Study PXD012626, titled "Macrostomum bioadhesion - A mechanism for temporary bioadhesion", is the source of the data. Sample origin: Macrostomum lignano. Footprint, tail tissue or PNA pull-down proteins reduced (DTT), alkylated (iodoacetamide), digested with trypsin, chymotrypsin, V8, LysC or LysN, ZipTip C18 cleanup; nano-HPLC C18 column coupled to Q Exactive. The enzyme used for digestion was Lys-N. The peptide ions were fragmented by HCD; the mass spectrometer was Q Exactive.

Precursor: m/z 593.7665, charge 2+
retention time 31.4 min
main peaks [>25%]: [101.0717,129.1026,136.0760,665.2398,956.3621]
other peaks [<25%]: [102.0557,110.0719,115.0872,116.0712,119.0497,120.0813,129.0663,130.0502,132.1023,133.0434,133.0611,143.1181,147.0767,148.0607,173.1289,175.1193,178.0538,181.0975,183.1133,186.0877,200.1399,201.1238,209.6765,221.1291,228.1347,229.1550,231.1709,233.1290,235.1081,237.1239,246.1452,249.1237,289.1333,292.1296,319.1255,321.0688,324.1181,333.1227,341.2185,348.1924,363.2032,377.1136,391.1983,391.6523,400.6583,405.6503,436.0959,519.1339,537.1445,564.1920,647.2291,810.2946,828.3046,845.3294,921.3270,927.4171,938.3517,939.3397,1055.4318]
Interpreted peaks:
* 132.1023 = y1
* 231.1709 = y2
* 289.1333 = b2
* 564.1920 = b4
* 665.2398 = b5
* 333.1227 = b5++
* 828.3046 = b6
* 956.3621 = b7
* 1055.4318 = b8
* 341.2185 = y3-H2O
* 647.2291 = b5-H2O
* 324.1181 = b5-H2O++
* 810.2946 = b6-H2O
* 405.6503 = b6-H2O++
* 938.3517 = b7-H2O
* 939.3397 = b7-NH3
* 200.1399 = internal-QV-CO
* 228.1347 = internal-QV
* 292.1296 = internal-YQ
* 321.0688 = internal-C(cam)C(cam)
* 377.1136 = internal-C(cam)DT
* 391.1983 = internal-YQV
* 436.0959 = internal-C(cam)C(cam)D
* 537.1445 = internal-C(cam)C(cam)DT
* 101.0717 = immonium Q
* 133.0434 = immonium C(cam)
* 136.0760 = immonium Y
Sequences that fit:
- KC(cam)C(cam)DTYQVL - very high, 99%
Modified residues: carbamidomethylation on C2 and carbamidomethylation on C3; Formula: C49H79N13O17S2; Error: +2.2 ppm; Share of listed intensity explained: 64%; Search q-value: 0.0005; Source protein: Uncharacterized protein (BOX15_Mlig020479g1, A0A267ETW0); Residues: 69-77; Measured neutral mass: 1185.518 Da; Order not fixed by the main ion series: K1-C2, C3-D4